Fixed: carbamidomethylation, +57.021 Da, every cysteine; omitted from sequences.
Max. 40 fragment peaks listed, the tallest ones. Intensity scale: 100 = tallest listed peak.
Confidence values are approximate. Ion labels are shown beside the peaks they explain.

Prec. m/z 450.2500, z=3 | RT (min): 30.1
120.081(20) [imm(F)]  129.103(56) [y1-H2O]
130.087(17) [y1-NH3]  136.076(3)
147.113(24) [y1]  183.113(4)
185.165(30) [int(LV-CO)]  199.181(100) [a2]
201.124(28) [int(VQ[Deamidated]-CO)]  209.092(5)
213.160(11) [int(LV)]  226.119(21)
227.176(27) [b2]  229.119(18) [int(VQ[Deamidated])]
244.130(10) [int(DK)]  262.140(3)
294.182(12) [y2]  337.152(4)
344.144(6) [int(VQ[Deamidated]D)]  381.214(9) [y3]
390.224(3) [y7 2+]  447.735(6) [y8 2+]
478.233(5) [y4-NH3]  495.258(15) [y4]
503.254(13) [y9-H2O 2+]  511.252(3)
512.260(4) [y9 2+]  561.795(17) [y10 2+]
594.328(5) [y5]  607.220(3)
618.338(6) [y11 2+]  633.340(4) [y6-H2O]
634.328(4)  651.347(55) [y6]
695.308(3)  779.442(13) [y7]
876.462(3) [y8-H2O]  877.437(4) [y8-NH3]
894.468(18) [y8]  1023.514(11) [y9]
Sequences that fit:
#1 ILVQ[Deamidated]DKGVNSFK (highly likely, 90%)
Elemental formula: C61H101N15O19
Theoretical neutral mass: 1347.7398 Da
Precursor mass error: -8.6 ppm
Explained intensity: 91%
Bond coverage: 11 of 11
Protein's organism: Homo sapiens
Measured neutral mass: 1347.728 Da

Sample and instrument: Sample source (organism): Homo sapiens. Digestion enzyme: trypsin. The data were collected using HCD fragmentation.